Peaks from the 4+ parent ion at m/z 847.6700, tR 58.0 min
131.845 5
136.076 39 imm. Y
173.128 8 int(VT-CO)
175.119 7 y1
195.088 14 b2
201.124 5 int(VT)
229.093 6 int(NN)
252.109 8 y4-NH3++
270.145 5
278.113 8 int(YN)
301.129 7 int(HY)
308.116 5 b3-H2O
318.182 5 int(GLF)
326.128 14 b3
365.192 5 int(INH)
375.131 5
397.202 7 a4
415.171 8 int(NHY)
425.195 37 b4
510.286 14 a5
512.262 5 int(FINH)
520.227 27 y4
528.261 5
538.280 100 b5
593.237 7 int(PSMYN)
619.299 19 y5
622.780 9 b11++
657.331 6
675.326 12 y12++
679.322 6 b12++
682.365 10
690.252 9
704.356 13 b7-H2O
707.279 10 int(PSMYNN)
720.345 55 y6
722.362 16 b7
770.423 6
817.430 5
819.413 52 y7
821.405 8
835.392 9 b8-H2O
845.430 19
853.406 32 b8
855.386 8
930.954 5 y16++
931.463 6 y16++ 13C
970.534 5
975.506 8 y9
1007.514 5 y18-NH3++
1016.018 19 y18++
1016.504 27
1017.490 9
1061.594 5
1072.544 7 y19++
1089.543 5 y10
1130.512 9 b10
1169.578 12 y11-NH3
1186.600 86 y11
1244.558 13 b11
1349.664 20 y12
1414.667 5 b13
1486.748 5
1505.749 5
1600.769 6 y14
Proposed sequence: HGMVIPSMYNNLGLFINHYPNGVVTVNC[Carbamidomethyl]AR (99%)
Mods: carbamidomethylation on C28
Monoisotopic mass: 3386.6475 Da
Precursor mass error: +1.0 ppm
Explained intensity: 84%
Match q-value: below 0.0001
Protein match: Periostin (Postn, Q62009)
Protein positions: 183-212
Organism: Mus musculus
Neutral mass: 3386.651 Da

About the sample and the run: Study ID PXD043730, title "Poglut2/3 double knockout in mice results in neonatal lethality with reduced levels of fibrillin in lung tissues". The sample material stems from Mus musculus. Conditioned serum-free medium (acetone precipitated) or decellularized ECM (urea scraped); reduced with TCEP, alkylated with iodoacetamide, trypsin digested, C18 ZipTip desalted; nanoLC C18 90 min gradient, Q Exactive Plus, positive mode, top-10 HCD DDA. Digestion of the proteins employed trypsin. Note that fragmentation was by HCD.